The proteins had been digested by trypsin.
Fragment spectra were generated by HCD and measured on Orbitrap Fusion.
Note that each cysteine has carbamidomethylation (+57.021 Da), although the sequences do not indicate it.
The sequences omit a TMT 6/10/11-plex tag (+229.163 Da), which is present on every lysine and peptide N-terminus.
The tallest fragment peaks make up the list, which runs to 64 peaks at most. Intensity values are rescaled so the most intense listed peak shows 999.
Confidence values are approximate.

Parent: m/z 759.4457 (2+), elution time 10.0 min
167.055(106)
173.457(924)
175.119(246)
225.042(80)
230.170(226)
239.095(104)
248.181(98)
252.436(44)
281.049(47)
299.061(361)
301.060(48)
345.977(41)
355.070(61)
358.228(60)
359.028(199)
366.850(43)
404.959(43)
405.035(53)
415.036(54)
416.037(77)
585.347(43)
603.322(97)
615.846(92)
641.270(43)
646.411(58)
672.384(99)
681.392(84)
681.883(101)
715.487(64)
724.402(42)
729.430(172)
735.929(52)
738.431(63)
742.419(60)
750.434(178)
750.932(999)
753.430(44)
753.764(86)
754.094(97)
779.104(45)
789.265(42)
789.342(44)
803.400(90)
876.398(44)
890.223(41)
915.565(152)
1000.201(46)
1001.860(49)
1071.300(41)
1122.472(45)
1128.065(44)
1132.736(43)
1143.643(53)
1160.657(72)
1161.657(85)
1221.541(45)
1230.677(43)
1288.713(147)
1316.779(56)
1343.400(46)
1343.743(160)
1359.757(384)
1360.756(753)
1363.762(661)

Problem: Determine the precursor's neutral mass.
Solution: That works out to 1516.877 Da: (m/z − 1.00728) × 2.

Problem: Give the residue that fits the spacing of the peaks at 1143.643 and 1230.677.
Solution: The match is serine (S): gap 87.034, residue mass 87.032.

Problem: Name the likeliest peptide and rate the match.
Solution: QKAENNSLR
Match probability: 0.98

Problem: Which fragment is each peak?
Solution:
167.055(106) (?)
173.457(924) (?)
175.119(246) (y1)
225.042(80) (?)
230.170(226) (intact tag)
239.095(104) (?)
248.181(98) (?)
252.436(44) (?)
281.049(47) (?)
299.061(361) (?)
301.060(48) (?)
345.977(41) (?)
355.070(61) (?)
358.228(60) (b1)
359.028(199) (?)
366.850(43) (?)
404.959(43) (?)
405.035(53) (?)
415.036(54) (?)
416.037(77) (?)
585.347(43) (?)
603.322(97) (y5)
615.846(92) (b7++)
641.270(43) (?)
646.411(58) (?)
672.384(99) (b8++)
681.392(84) (?)
681.883(101) (?)
715.487(64) (b2)
724.402(42) (?)
729.430(172) (?)
735.929(52) (?)
738.431(63) (?)
742.419(60) (?)
750.434(178) (prec-H2O++)
750.932(999) (prec-NH3++)
753.430(44) (?)
753.764(86) (?)
754.094(97) (?)
779.104(45) (?)
789.265(42) (?)
789.342(44) (?)
803.400(90) (y7)
876.398(44) (?)
890.223(41) (?)
915.565(152) (b4)
1000.201(46) (?)
1001.860(49) (?)
1071.300(41) (?)
1122.472(45) (?)
1128.065(44) (?)
1132.736(43) (?)
1143.643(53) (b6)
1160.657(72) (y8)
1161.657(85) (y8 isotope)
1221.541(45) (?)
1230.677(43) (b7)
1288.713(147) (?)
1316.779(56) (?)
1343.400(46) (?)
1343.743(160) (?)
1359.757(384) (?)
1360.756(753) (?)
1363.762(661) (?)

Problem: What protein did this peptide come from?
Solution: Testis-specific gene 10 protein (TSGA10, Q9BZW7), residues 196 to 204.